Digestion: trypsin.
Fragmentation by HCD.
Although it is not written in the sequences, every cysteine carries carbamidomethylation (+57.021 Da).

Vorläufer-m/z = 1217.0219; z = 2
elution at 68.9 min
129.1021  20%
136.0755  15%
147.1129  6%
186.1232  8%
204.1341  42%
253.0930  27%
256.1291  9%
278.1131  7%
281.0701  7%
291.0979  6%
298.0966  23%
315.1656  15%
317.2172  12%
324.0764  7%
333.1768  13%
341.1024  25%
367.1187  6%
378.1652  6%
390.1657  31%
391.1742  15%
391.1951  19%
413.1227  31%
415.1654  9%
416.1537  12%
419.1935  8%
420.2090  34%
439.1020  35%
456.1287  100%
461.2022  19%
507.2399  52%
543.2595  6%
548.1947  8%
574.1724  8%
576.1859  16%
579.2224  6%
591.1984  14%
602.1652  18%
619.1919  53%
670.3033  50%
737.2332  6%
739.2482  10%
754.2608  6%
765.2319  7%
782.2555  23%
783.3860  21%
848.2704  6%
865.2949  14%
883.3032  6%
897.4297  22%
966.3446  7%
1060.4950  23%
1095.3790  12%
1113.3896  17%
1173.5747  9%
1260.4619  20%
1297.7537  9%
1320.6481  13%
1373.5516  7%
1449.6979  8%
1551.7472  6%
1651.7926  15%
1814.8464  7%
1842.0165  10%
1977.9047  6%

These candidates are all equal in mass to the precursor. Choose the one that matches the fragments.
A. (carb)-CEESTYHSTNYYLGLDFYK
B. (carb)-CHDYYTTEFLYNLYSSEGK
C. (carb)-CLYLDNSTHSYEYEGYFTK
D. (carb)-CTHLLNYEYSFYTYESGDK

Option B: (carb)-CHDYYTTEFLYNLYSSEGK. b and y ions matched in the spectrum: 1 for A, 23 for B, 1 for C and 1 for D.

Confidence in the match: almost certain
Annotated peaks: y1+ 147.1129; y2+ 204.1341; y3+ 333.1768; y4+ 420.2090; y5+ 507.2399; y6+ 670.3033; y7+ 783.3860; y8+ 897.4297; y9+ 1060.4950; y10+ 1173.5747; y11+ 1320.6481; y12+ 1449.6979; y14+ 1651.7926; y15+ 1814.8464; y16+ 1977.9047; b2+ 341.1024; b3+ 456.1287; b4+ 619.1919; b5+ 782.2555; b6+ 883.3032; b8+ 1113.3896; b9+ 1260.4619; b10+ 1373.5516; y1-H2O+ 129.1021; y2-H2O+ 186.1232; y3-H2O+ 315.1656; b6-H2O+ 865.2949; b7-H2O+ 966.3446; b8-H2O+ 1095.3790; a4+ 591.1984; a5+ 754.2608; internal HD 253.0930; internal YN 278.1131; internal TEF 378.1652; internal LYN 391.1951; internal HDY 416.1537; internal HDYY 579.2224; imm Y 136.0755